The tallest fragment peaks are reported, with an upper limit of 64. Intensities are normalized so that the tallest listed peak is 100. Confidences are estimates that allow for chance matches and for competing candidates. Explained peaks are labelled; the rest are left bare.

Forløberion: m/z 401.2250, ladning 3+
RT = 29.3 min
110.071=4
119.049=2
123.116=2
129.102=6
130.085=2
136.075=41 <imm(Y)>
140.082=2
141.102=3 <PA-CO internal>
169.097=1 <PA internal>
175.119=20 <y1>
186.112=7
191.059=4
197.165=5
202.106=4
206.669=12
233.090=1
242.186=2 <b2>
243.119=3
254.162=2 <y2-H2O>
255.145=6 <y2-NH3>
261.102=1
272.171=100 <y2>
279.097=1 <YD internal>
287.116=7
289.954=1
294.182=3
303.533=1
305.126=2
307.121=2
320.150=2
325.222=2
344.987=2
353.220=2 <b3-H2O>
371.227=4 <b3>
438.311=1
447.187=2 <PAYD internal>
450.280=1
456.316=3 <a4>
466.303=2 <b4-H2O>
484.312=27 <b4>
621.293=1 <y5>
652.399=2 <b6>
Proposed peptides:
1) KLELPAYDPR - very high
PTMs: none
Molecular formula: C55H88N14O16
Share of listed intensity explained: 74%
Backbone bonds with an ion: 7 of 9
Protein match: Tungsten-containing aldehyde ferredoxin oxidoreductase (aor, Q51739)
Residues: 421-430
Species: Pyrococcus furiosus

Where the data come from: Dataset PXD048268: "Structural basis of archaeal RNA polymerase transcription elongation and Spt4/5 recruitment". The sample comes from Pyrococcus furiosus. Structure-function study of archaeal RNA polymerase and Spt4/5 in Pyrococcus furiosus. Affinity purification-mass spectrometry compared His-tagged RNA polymerase (rpoD-tagged strain) pulldowns with a His-tag-only control strain to identify interacting proteins, four replicates each. Sample conditions: material: His-tag affinity eluate from cell lysate; genotype: His-tagged rpoD (RNA polymerase subunit D); treatment: pulldown bait: His-tagged RNA polymerase; time: 12 hours growth; medium: half-strength SME with yeast extract, peptone, pyruvate; setting: 95 °C, anaerobic. Digestion of the proteins employed trypsin. Run on Q Exactive HF.